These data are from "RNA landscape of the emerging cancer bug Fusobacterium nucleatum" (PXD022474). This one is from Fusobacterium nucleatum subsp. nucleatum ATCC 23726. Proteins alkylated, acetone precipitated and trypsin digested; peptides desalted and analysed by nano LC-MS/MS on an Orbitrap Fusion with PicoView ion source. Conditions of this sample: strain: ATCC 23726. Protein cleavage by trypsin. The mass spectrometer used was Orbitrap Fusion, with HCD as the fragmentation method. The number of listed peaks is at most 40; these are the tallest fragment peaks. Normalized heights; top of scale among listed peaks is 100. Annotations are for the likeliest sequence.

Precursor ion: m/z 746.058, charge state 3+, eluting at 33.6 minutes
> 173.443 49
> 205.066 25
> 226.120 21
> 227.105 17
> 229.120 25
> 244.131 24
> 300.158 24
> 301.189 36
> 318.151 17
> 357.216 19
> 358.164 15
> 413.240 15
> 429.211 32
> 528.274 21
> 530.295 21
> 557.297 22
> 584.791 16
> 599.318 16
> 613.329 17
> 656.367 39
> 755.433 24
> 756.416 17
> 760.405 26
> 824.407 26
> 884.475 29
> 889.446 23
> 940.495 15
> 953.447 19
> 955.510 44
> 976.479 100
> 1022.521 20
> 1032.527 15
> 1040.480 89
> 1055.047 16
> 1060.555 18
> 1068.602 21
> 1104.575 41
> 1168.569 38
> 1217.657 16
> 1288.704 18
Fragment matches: {"y3 +GPK": 301.189, "y5 +TQ": 530.295, "y7 +FM[+15.9949]": 824.407, "y8 +E": 953.447, "y9 +S": 1040.480, "y10 +K": 1168.569, "y10^2": 584.791, "b2 +KD": 244.131, "b3 +I": 357.216, "b5 +EA": 557.297, "b6 +V": 656.367, "b7 +V": 755.433, "b8 +E": 884.475, "b9 +A": 955.510, "b10 +L": 1068.602, "y7-CH4SO": 760.405, "y8-CH4SO": 889.446, "y9-CH4SO": 976.479, "y10-CH4SO": 1104.575, "y11-CH4SO": 1217.657, "y12-CH4SO": 1288.704, "b2-H2O": 226.120, "b2-NH3": 227.105, "int(DI)": 229.120, "int(EAV)": 300.158, "int(DIE)": 358.164, "int(IEAV)": 413.240}
Matches:
1. KDIEAVVEALKSEFM[+15.9949]TQGPK (99%)
Modified residues: oxidation on M15
Formula: C98H162N24O33S
Monoisotopic mass: 2235.1457 Da
Share of listed intensity explained: 74%
Bond coverage: 13 of 19
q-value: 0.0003
Protein: UDP-4-keto-6-deoxy-N-acetylglucosamine 4-aminotransferase (pseC, D5RFF7)
Location: 14-33
Precursor neutral mass: 2235.152 Da